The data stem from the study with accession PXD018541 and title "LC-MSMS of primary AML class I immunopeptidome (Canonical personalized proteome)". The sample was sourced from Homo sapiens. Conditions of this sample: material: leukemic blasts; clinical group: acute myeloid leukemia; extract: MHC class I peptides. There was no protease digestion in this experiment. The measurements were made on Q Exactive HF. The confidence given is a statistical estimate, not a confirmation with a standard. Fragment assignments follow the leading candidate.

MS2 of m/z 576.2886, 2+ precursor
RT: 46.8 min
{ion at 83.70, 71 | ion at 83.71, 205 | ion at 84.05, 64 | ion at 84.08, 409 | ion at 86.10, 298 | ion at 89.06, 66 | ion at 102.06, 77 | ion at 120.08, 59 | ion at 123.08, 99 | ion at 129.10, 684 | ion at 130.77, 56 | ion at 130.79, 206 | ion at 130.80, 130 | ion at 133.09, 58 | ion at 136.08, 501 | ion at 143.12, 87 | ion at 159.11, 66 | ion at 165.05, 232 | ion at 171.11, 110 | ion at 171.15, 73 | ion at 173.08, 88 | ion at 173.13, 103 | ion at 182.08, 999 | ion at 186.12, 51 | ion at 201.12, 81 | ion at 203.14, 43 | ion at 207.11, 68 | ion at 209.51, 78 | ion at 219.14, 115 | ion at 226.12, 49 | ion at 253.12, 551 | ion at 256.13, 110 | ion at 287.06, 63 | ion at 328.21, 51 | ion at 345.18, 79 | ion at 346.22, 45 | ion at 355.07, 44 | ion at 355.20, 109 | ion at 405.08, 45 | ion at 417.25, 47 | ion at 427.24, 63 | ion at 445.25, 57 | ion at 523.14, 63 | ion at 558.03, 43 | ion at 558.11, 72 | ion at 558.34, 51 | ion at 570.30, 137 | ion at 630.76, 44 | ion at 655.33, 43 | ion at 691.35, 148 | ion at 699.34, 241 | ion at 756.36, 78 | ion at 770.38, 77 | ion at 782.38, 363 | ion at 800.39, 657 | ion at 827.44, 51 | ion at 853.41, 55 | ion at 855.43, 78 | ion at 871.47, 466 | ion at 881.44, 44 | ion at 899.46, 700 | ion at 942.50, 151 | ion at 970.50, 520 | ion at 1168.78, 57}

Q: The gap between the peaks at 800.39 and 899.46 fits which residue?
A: Observed difference: 99.07. Matching residue: valine (V). Residue mass: 99.07.

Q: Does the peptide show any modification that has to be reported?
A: No, nothing to report.

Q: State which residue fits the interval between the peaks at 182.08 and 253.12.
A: A residue mass of 71.04, that of alanine (A), matches the observed gap of 71.04.

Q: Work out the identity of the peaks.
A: immonium E-H2O at 84.05 | immonium L/I at 86.10 | immonium E at 102.06 | immonium Y at 136.08 | internal-VA-CO at 143.12 | internal-VA at 171.11 | internal-TV-CO at 173.13 | y1 at 182.08 | internal-TV at 201.12 | y2 at 253.12 | b5 at 570.30 | b6 at 699.34 | b7-H2O at 782.38 | b7 at 800.39 | a8 at 871.47 | b8-H2O at 881.44 | b8 at 899.46 | a9 at 942.50 | b9 at 970.50

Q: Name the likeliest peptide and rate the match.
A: GQRLDETVAY
Certainty: 99%

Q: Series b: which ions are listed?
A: b5, b6, b7, b8 and b9.

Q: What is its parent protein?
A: Rho GTPase-activating protein 25 (ARHGAP25, P42331), residues 158 to 167.